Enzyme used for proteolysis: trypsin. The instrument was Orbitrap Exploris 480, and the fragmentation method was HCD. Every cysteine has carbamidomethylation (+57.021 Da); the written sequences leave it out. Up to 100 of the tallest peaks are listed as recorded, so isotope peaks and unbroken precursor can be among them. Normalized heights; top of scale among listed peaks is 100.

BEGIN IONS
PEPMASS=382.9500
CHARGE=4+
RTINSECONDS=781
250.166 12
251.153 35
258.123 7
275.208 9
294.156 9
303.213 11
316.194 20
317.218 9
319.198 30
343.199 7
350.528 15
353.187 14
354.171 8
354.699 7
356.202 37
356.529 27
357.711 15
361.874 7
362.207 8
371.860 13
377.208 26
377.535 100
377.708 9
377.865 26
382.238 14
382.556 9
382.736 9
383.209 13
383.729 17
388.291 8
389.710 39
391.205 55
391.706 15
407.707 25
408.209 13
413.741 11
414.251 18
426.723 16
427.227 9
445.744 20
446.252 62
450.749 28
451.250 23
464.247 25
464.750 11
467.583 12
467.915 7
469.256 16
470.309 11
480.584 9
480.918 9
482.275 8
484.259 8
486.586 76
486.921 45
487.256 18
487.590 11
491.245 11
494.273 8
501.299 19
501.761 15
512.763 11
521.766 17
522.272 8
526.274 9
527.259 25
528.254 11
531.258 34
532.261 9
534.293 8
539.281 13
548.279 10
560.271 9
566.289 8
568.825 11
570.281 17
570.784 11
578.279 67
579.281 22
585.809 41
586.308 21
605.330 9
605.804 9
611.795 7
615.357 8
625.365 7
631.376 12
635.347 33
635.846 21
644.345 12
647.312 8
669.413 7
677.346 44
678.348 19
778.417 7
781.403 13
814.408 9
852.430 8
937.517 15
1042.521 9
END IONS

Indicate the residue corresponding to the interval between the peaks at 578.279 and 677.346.
Gap 99.067: valine (V), residue mass 99.068.

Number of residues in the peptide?
15 residues long.

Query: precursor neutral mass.
1527.771 Da, obtained as 4 × (m/z − 1.00728).

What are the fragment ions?
319.198 -> y3 +TAK; 491.245 -> y5 +GD; 578.279 -> y6 +S; 677.346 -> y7 +V; 814.408 -> y8 +H; 407.707 -> y8++; 464.247 -> y9++ +I; 1042.521 -> y10 +D; 521.766 -> y10++; 585.809 -> y11++ +K; 635.347 -> y12++ +V; 467.583 -> y13+++ +M; 486.586 -> y14+++ +G; 852.430 -> b8; 426.723 -> b8++; 548.279 -> b11++ +VSG; 605.804 -> b12++ +D; 560.271 -> y6-H2O; 512.763 -> y10-H2O++; 469.256 -> b5-H2O; 539.281 -> b11-H2O++; 647.312 -> b13-H2O++; 343.199 -> VKD internal; 494.273 -> KDIH internal; 408.209 -> y8++ isotope; 427.227 -> b8++ isotope; 464.750 -> y9++ isotope; 467.915 -> y13+++ isotope; 486.921 -> y14+++ isotope; 487.256 -> y14+++ 2nd isotope; 487.590 -> y14+++ 3rd isotope; 522.272 -> y10++ isotope; 579.281 -> y6 isotope; 586.308 -> y11++ isotope; 635.846 -> y12++ isotope; 678.348 -> y7 isotope

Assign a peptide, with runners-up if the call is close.
AGMVKDIHVSGDTAK
Confidence in the match: almost certain
Close rivals: none in contention

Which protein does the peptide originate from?
Iron-sulfur cluster carrier protein (MXAN_3803, Q1D5T8), residues 27 to 41.

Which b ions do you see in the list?
b8, b11 and b12.

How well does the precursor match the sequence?
Compared with the calculated m/z (382.9502), the error amounts to -0.4 ppm.